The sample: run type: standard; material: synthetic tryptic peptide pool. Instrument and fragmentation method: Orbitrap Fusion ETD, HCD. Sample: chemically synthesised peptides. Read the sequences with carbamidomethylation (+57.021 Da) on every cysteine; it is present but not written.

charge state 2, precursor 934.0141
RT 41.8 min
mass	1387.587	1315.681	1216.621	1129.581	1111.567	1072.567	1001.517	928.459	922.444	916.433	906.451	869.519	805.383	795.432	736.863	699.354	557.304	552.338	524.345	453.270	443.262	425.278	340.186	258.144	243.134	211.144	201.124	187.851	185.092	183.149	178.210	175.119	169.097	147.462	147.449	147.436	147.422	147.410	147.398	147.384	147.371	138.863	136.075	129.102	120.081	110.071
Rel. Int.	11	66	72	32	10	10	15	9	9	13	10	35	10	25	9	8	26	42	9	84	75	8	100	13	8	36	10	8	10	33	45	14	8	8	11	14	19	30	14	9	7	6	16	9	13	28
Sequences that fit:
- PLELVVSGATETLNPAQK, probability 99%
Modified residues: none
Monoisotopic mass: 1866.0098 Da
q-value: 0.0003
Cleavage: one end was not made by the enzyme
Order not fixed by the main ion series: P1-L2, T10-L13, P15-K18
Peak annotations: 129.102 is y1-18 | 169.097 is internal-PA | 183.149 is a2 | 211.144 is b2 | 243.134 is internal-LE | 258.144 is y2-17 | 340.186 is b3 | 425.278 is a4 | 443.262 is y4 | 453.270 is b4 | 524.345 is a5 | 552.338 is b5 | 557.304 is y5 | 1001.517 is y9 | 1072.567 is y10 | 1111.567 is y11-18 | 1129.581 is y11 | 1216.621 is y12 | 1315.681 is y13